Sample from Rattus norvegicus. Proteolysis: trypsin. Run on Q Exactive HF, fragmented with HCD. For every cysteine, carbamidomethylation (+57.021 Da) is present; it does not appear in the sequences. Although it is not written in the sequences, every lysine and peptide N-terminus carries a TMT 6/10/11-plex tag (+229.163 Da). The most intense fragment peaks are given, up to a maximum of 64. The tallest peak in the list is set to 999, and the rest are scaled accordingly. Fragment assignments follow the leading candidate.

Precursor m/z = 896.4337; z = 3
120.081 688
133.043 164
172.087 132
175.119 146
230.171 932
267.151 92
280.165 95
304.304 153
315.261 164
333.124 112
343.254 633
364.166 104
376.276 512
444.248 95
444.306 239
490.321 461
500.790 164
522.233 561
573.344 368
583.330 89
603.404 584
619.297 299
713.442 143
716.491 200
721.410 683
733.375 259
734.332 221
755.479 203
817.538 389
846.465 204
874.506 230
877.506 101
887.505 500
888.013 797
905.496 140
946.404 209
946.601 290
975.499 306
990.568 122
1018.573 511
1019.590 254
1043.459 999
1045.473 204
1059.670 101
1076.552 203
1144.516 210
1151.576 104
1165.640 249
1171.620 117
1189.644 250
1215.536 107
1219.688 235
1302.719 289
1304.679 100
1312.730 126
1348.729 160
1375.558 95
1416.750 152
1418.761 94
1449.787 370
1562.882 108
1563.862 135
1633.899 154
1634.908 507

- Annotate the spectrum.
  120.081 → immonium F
133.043 → immonium C(cam)
175.119 → y1
230.171 → intact tag
333.124 → int(CAT)
522.233 → y9²⁺
619.297 → y5
721.410 → b4
734.332 → y6
905.496 → b6
946.404 → y8
1018.573 → b7
1043.459 → y9
1144.516 → y10
1165.640 → b8
1215.536 → y11
1312.730 → b9
1375.558 → y12

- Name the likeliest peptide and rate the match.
  YNLTPSIFFCATPPDDGNLCR [99%]

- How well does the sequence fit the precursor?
  Calculated m/z: 896.4314; error: +2.6 ppm.

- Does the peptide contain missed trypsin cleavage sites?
  No missed sites.

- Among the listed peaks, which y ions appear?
  y1, y5, y6, y8, y9, y10, y11 and y12.

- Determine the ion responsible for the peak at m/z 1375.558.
  At m/z 1375.558: y12, corresponding to the last 12 residues (CATPPDDGNLCR), charge 1+.